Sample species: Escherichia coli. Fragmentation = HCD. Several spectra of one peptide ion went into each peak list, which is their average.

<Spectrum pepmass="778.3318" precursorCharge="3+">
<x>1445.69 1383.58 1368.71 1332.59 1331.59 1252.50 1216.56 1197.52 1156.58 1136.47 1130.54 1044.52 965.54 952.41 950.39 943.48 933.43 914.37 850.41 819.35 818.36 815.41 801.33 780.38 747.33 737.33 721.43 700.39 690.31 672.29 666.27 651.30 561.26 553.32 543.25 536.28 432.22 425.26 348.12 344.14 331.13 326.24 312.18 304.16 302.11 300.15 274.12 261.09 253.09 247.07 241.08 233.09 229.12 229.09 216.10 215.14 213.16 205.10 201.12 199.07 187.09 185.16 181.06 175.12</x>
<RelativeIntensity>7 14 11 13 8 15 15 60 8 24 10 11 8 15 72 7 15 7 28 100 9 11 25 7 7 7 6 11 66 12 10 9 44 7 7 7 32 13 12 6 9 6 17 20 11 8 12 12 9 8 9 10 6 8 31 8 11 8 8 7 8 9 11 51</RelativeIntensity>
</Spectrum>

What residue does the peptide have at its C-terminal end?
Arginine, written R.

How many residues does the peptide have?
Residue count: 20.

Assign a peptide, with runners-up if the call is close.
IGEVHDGAATMDWMEQ(+0.98)EQER
ID confidence: confident, 99%

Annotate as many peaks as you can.
y1 at 175.12, y2 at 304.16, y3 at 432.22, y4 at 561.26, y5 at 690.31, y6 at 819.35, y7 at 950.39, y8 at 1136.47, b3 at 300.15, b5 at 536.28, b6 at 651.30, b9 at 850.41, b12 at 1197.52, y4-H2O at 543.25, y5-H2O at 672.29, y6-H2O at 801.33, int EV-CO at 201.12, int TM-CO at 205.10, int EV at 229.12, int TM at 233.09, int MD at 247.07, int HD at 253.09, int ME at 261.09, int DW-CO at 274.12, int DW at 302.11, int TMD at 348.12

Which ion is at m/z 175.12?
m/z: 175.12 | Ion: y1 | Description: the last residue (R), charge 1+